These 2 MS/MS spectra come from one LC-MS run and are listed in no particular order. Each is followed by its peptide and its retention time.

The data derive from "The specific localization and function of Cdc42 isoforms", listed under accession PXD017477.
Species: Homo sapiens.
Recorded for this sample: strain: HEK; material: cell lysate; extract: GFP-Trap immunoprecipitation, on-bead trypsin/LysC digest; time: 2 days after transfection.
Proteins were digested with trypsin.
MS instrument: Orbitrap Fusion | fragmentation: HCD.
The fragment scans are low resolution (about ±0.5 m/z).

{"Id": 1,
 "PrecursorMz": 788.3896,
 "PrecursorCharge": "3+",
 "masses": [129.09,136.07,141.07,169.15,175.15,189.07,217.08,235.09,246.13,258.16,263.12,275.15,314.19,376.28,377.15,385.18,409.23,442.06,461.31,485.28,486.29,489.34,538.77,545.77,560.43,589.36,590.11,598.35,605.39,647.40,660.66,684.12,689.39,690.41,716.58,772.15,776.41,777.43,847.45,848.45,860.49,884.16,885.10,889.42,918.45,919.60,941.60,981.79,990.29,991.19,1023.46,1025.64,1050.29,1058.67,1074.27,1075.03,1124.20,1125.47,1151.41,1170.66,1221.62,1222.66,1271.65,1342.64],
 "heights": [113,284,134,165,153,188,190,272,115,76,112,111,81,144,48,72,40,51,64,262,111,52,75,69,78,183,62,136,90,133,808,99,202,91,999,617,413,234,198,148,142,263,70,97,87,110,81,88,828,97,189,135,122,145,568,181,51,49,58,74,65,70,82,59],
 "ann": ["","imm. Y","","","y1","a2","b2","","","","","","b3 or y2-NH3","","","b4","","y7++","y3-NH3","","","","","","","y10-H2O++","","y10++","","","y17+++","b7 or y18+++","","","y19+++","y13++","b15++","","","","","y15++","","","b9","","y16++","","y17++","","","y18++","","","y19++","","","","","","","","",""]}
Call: SEPAPDSHPHLSPEALGYFRR
Assignment confidence: 0.99
Retention time: 39.1 min

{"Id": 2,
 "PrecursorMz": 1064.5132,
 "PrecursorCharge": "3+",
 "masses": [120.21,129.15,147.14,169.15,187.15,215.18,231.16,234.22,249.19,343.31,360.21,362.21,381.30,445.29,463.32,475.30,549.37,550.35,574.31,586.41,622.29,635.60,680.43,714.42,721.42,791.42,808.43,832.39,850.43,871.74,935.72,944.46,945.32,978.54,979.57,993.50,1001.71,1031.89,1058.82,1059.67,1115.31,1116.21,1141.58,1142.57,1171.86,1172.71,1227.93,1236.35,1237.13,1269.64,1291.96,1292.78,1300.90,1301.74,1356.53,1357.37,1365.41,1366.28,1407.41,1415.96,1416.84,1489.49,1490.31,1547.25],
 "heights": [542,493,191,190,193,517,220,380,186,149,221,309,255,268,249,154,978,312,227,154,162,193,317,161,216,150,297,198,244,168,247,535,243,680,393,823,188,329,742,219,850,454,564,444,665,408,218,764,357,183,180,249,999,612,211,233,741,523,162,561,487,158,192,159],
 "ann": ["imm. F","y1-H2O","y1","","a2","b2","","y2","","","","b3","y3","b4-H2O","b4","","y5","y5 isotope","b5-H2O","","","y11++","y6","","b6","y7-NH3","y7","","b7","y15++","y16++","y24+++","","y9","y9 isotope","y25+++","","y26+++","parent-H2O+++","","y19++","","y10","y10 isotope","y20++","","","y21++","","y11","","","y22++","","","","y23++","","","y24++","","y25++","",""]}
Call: VDFTEEEINNMKTELEKYGIQMPAFSK
Assignment confidence: 0.99
Retention time: 105.1 min